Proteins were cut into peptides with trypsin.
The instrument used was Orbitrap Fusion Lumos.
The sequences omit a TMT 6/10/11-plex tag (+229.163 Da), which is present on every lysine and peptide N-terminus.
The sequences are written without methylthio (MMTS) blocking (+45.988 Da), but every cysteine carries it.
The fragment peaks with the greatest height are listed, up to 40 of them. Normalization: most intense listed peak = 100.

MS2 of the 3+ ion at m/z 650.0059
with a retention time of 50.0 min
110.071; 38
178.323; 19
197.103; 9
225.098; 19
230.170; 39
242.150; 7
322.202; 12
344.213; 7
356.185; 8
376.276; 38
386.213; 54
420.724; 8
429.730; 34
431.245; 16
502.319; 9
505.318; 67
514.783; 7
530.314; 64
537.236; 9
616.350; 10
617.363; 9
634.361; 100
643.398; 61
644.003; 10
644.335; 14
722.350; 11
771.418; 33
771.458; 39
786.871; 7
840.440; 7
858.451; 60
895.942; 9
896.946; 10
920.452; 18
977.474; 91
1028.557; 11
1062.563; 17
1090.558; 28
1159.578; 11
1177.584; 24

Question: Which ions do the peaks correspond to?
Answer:
y1 +K 376.276
y2 +E 505.318
y3 +E 634.361
y4 +H 771.418
y4^2 386.213
y5 +S 858.451
y5^2 429.730
y7 +GI 1028.557
y7^2 514.783
b1 +N 344.213
b2 +S 431.245
b3 +V 530.314
b4 +L 643.398
b5 +Q 771.458
b6 +C 920.452
b7 +G 977.474
b8 +I 1090.558
b9 +S 1177.584
b11^2 +HE 722.350
b12^2 +E 786.871
y3-18 616.350
y5-18 840.440
y5-18^2 420.724
b9-18 1159.578
a3 502.319
a8 1062.563
p-18^3 644.003
p-17^3 644.335
internal-SH-28 197.103
internal-SH 225.098
internal-LQ 242.150
imm(H) 110.071
cleaved tag 230.170

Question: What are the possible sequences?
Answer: NSVLQCGISHEEK (confident)

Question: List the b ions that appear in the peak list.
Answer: b1, b2, b3, b4, b5, b6, b7, b8, b9, b11 and b12.

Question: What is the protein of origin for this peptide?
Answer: AMP deaminase 1 (Ampd1, Q3V1D3), residues 683 to 695.

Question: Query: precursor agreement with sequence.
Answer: A theoretical m/z of 650.0059 puts the error at 0.0 ppm.

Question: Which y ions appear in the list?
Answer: y1, y2, y3, y4, y5 and y7.